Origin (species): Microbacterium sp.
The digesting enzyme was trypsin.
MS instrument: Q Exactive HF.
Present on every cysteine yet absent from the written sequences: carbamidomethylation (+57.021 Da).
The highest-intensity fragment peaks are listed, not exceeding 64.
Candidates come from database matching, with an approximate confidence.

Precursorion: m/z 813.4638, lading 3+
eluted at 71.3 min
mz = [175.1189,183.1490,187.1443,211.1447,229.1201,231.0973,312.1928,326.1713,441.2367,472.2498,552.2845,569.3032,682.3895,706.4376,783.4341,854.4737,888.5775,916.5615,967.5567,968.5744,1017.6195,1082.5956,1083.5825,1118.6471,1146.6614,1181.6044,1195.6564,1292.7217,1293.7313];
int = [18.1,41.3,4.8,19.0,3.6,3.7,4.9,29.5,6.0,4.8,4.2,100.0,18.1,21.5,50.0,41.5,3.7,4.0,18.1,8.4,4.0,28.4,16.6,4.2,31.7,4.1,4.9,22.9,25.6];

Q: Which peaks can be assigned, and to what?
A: 175.1189 = y(1), 472.2498 = y(4), 569.3032 = y(5), 682.3895 = y(6), 783.4341 = y(7), 854.4737 = y(8), 967.5567 = y(9), 1195.6564 = y(11), 1292.7217 = y(12), 706.4376 = b(7), 1017.6195 = b(10), 1146.6614 = b(11), 183.1490 = int. PL-28, 211.1447 = int. PL, 229.1201 = int. ID, 231.0973 = int. TE, 312.1928 = int. PIT, 326.1713 = int. PID, 441.2367 = int. PITE, 1293.7313 = y(12) iso1

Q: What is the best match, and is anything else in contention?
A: RKGPGPLPITEPIDLATLPPAER (prob. 0.99)

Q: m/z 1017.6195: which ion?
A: Ion b(10) is the peak at m/z 1017.6195: the first 10 residues (RKGPGPLPIT), charge 1+.

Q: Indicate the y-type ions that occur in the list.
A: y1, y4, y5, y6, y7, y8, y9, y11 and y12.

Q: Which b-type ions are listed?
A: b7, b10 and b11.